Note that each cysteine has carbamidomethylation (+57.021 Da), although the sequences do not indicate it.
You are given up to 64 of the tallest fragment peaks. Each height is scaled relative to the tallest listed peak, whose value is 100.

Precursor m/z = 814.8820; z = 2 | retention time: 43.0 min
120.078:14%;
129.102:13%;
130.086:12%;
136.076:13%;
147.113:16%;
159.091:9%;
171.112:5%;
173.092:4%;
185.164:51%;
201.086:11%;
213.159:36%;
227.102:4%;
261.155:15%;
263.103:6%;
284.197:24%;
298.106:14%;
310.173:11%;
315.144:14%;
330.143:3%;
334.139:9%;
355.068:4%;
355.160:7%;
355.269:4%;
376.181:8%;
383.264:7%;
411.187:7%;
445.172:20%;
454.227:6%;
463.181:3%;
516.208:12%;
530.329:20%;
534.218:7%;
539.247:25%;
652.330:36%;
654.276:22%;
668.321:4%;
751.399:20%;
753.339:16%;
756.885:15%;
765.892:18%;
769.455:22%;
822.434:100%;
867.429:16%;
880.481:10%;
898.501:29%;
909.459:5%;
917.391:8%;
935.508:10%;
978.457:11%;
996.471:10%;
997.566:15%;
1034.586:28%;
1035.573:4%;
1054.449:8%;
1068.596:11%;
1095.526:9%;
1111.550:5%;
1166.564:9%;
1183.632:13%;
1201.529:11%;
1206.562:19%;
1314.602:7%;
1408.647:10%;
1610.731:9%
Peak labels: 147.11 (y1) | 310.17 (y2) | 917.39 (y8) | 1054.45 (y9) | 1201.53 (y10) | 1314.60 (y11) | 315.14 (b2) | 129.10 (y1-H2O) | 130.09 (y1-NH3) | 120.08 (immonium F) | 136.08 (immonium Y) | 159.09 (immonium W)
Peptide: WQIFHSNAGYDYK
Est. probability: 90%
Competing matches: none
Theoretical neutral mass: 1627.7419 Da
Precursor error: +4.6 ppm
Matched intensity: 15%
Source protein: Mannan endo-1,6-alpha-mannosidase (SMACR_03657, A0A8S8ZW98)
Position in protein: 186-198
Stretches of unproven order: W1-Q2, S6-D11

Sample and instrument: Species of origin: Sordaria macrospora. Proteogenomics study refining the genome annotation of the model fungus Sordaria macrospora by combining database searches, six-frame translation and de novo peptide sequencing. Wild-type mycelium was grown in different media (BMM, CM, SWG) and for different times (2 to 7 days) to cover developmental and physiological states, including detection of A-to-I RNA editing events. Conditions of this sample: strain: R19027 (wild type); genotype: wild type; genome: PRJNA391581; material: mycelium; time: 7 days; medium: BMM liquid medium; method: trypsin digestion, pH 8. Proteolytic enzyme: trypsin.